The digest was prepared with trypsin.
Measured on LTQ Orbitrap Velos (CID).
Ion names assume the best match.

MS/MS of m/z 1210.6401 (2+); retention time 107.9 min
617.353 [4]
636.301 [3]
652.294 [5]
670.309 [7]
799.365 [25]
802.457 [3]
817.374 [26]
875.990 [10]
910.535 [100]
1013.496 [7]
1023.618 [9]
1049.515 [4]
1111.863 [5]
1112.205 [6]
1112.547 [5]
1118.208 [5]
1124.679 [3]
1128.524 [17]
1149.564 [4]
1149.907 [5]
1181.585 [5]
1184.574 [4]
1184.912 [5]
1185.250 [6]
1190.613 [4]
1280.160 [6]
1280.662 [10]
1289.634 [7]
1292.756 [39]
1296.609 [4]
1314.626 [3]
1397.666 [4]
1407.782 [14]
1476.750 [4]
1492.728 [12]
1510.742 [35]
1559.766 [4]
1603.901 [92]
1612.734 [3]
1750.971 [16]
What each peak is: y8 at 910.535 | y9 at 1023.618 | y12 at 1292.756 | y13 at 1407.782 | y15 at 1603.901 | y15²⁺ at 802.457 | y16 at 1750.971 | y16²⁺ at 875.990 | b5 at 670.309 | b6 at 817.374 | b8 at 1013.496 | b9 at 1128.524 | b11 at 1296.609 | b12 at 1397.666 | b13 at 1510.742 | b5-H2O at 652.294 | b6-H2O at 799.365 | b13-H2O at 1492.728
Suggested sequence: YYETLFPVDPATLPPVLSEIR
Posterior probability: 90%
Modified residues: none | Molecular formula: C115H174N24O33 | Error: -0.8 ppm | Explained intensity: 80% | Bonds covered: 7 of 20 | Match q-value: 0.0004 | Residues the ladder does not order: Y1-L5, P7-V8, P10-A11, P14-R21